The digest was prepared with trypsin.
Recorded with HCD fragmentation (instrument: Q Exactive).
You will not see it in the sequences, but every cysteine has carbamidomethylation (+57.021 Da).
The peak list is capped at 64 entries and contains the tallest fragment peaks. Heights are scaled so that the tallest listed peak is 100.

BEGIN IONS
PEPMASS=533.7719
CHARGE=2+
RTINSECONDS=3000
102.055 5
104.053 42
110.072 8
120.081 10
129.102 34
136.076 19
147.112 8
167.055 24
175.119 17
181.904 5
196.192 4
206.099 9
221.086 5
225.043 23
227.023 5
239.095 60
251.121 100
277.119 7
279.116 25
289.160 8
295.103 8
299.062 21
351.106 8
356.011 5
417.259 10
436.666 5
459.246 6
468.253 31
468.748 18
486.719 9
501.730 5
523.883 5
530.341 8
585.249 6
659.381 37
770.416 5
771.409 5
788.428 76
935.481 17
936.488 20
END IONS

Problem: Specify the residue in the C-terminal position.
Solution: R = arginine.

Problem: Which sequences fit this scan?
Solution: MFEELKNR
Confidence: 0.99

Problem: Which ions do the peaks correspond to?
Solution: 251.121 [a(2)] | 788.428 [y(6)] | 104.053 [Imm-M] | 659.381 [y(5)] | 468.253 [y(7)(2+)] | 279.116 [b(2)] | 175.119 [y(1)] | 935.481 [y(7)] | 417.259 [y(3)] | 120.081 [Imm-F] | 289.160 [y(2)] | 530.341 [y(4)] | 277.119 [int. FE] | 459.246 [y(7)-H2O(2+)] | 102.055 [Imm-E] | 770.416 [y(6)-H2O] | 771.409 [y(6)-NH3]